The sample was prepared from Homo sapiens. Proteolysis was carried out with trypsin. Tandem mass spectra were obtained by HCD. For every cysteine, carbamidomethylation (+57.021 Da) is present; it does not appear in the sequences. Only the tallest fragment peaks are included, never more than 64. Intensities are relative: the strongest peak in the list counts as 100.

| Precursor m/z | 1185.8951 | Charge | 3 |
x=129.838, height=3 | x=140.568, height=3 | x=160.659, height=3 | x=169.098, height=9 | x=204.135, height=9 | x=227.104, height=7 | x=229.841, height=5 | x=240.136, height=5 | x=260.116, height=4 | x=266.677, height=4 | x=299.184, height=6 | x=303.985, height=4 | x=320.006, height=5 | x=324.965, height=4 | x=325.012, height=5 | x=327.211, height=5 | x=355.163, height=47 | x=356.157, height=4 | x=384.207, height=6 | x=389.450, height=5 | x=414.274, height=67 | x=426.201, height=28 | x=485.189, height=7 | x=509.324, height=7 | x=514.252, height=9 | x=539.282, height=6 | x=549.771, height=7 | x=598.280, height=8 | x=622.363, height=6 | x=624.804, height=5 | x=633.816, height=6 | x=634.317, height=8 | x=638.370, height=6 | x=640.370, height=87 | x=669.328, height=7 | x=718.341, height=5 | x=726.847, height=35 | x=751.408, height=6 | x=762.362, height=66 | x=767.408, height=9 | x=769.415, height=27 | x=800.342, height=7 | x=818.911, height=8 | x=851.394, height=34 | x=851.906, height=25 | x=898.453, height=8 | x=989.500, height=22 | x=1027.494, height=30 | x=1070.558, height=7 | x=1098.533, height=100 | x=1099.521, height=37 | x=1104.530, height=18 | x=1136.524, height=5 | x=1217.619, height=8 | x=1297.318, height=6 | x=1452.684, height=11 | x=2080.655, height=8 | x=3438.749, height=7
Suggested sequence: RAAPLEEMEAPAADAIMSPEEELDGYEPEPLGK, 0.99
Modifications: none
Formula: C153H239N37O56S2
Theoretical neutral mass: 3554.6433 Da
Error: +5.7 ppm
Backbone bonds with an ion: 20 of 32
Order not fixed by the main ion series: R1-A3, P4-L5, P11-A12, M17-S18, P19-E22, G25-Y26, P28-E29, P30-L31, G32-K33
Interpreted peaks:
x=129.838, height=3, annotation=unassigned | x=140.568, height=3, annotation=unassigned | x=160.659, height=3, annotation=unassigned | x=169.098, height=9, annotation=internal-AP | x=204.135, height=9, annotation=y2 | x=227.104, height=7, annotation=internal-PE | x=229.841, height=5, annotation=unassigned | x=240.136, height=5, annotation=internal-AAP | x=260.116, height=4, annotation=unassigned | x=266.677, height=4, annotation=unassigned | x=299.184, height=6, annotation=b3 | x=303.985, height=4, annotation=unassigned | x=320.006, height=5, annotation=unassigned | x=324.965, height=4, annotation=unassigned | x=325.012, height=5, annotation=unassigned | x=327.211, height=5, annotation=unassigned | x=355.163, height=47, annotation=internal-PAAD | x=356.157, height=4, annotation=unassigned | x=384.207, height=6, annotation=b7++ | x=389.450, height=5, annotation=unassigned | x=414.274, height=67, annotation=y4 | x=426.201, height=28, annotation=internal-PAADA | x=485.189, height=7, annotation=internal-PEEE | x=509.324, height=7, annotation=b5 | x=514.252, height=9, annotation=b9++ | x=539.282, height=6, annotation=internal-PAADAI | x=549.771, height=7, annotation=b10++ | x=598.280, height=8, annotation=unassigned | x=622.363, height=6, annotation=y6-H2O | x=624.804, height=5, annotation=b12-H2O++ | x=633.816, height=6, annotation=b12++ | x=634.317, height=8, annotation=b12++ iso1 | x=638.370, height=6, annotation=b6 | x=640.370, height=87, annotation=y6 | x=669.328, height=7, annotation=b13++ | x=718.341, height=5, annotation=b14-NH3++ | x=726.847, height=35, annotation=b14++ | x=751.408, height=6, annotation=y7-H2O | x=762.362, height=66, annotation=b15++ | x=767.408, height=9, annotation=b7 | x=769.415, height=27, annotation=y7 | x=800.342, height=7, annotation=unassigned | x=818.911, height=8, annotation=b16++ | x=851.394, height=34, annotation=y15++ | x=851.906, height=25, annotation=unassigned | x=898.453, height=8, annotation=b8 | x=989.500, height=22, annotation=y9 | x=1027.494, height=30, annotation=b9 | x=1070.558, height=7, annotation=unassigned | x=1098.533, height=100, annotation=b10 | x=1099.521, height=37, annotation=unassigned | x=1104.530, height=18, annotation=y10 | x=1136.524, height=5, annotation=y21-H2O++ | x=1217.619, height=8, annotation=y11 | x=1297.318, height=6, annotation=unassigned | x=1452.684, height=11, annotation=b14 | x=2080.655, height=8, annotation=unassigned | x=3438.749, height=7, annotation=unassigned